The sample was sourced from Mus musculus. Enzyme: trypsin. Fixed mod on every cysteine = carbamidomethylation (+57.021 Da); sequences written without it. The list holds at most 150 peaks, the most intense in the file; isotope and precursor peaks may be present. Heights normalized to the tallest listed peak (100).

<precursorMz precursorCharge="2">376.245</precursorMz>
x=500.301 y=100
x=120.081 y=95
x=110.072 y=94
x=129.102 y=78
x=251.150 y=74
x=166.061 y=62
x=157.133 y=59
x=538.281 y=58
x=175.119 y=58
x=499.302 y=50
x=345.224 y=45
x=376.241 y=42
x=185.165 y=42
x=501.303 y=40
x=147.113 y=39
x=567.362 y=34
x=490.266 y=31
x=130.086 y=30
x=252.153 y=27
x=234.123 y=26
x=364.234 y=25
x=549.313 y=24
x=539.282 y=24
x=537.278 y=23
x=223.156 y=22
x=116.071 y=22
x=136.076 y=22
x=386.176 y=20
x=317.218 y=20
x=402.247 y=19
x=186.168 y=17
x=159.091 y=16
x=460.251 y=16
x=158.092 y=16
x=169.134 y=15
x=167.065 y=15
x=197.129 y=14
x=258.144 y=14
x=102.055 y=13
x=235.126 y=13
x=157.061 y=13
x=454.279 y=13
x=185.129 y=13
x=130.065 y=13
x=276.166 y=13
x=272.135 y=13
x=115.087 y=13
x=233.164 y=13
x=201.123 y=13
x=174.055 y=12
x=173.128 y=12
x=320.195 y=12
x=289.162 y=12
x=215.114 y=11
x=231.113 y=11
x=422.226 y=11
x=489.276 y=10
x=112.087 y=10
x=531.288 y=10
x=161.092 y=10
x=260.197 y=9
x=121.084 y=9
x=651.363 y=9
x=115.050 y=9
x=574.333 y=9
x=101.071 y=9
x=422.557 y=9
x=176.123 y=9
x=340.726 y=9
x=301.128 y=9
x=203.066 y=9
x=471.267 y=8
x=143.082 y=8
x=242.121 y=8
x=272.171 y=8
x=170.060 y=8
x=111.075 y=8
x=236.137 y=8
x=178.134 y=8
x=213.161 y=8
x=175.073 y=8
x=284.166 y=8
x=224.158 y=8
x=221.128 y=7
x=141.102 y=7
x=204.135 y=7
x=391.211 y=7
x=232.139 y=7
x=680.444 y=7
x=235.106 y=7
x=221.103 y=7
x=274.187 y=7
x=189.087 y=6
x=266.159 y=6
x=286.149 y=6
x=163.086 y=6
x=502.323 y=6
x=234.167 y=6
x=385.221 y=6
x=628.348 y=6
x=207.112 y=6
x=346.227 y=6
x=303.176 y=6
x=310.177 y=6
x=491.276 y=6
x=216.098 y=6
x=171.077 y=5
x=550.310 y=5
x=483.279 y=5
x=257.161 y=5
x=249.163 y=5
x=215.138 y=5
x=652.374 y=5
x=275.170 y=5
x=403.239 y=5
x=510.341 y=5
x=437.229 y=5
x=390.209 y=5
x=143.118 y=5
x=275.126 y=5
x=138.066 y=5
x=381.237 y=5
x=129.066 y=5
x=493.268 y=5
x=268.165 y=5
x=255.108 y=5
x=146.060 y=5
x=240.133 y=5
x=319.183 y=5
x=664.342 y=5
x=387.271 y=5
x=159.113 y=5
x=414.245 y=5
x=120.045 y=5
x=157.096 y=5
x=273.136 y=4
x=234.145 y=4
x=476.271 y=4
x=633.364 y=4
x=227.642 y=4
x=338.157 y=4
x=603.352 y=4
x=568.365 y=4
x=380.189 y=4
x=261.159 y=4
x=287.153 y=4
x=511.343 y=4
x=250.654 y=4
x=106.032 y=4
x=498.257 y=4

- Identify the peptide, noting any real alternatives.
  AILHLGK (almost certain)

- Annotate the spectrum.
  147.113 [y1] | 204.135 [y2] | 317.218 [y3] | 454.279 [y4] | 227.642 [y4^2] | 567.362 [y5] | 680.444 [y6] | 340.726 [y6^2] | 185.129 [b2] | 129.102 [y1-H2O] | 130.086 [y1-NH3] | 157.133 [a2] | 110.072 [H immonium] | 111.075 [H immonium isotope] | 568.365 [y5 isotope]